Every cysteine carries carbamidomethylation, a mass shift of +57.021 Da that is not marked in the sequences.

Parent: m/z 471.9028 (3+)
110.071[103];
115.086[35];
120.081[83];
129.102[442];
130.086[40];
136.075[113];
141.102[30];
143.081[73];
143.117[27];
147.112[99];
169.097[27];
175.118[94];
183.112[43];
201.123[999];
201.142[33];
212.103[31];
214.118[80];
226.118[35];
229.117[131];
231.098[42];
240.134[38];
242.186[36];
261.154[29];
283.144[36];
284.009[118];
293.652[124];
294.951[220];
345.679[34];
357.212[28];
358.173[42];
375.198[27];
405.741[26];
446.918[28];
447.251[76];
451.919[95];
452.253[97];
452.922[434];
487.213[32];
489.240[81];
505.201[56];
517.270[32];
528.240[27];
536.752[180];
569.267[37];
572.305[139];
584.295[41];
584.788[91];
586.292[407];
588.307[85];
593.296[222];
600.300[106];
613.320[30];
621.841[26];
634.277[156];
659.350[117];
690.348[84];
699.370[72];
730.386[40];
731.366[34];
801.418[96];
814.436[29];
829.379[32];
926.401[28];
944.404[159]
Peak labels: 147.112 y1 +K, 261.154 y2 +N, 375.198 y3 +N, 489.240 y4 +N, 586.292 y5 +P, 293.652 y5²⁺, 358.173 y6²⁺ +E, 829.379 y7 +N, 944.404 y8 +D, 536.752 y9²⁺ +K, 593.296 y10²⁺ +I, 229.117 b2 +DI, 699.370 b6, 129.102 y1-H2O, 130.086 y1-NH3, 569.267 y5-NH3, 926.401 y8-H2O, 528.240 y9-NH3²⁺, 584.295 y10-H2O²⁺, 584.788 y10-NH3²⁺, 201.123 a2, 212.103 PN internal, 242.186 IK internal, 357.212 IKD internal, 487.213 KDNE internal
Potential peptides:
* DIIKDNEPNNNK (prob. 99%)
Mods: none | Chemical formula: C58H96N18O23 | Error: -2.1 ppm | Share of listed intensity explained: 53% | Backbone bonds with an ion: 10 of 11 | Protein: Fibronectin type III domain-containing protein 5 (FNDC5, Q8NAU1) | Residues: 225-236 | Species: Homo sapiens | Neutral mass: 1412.687 Da

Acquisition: The sample under study is from Homo sapiens. For these spectra the fragmentation method was HCD.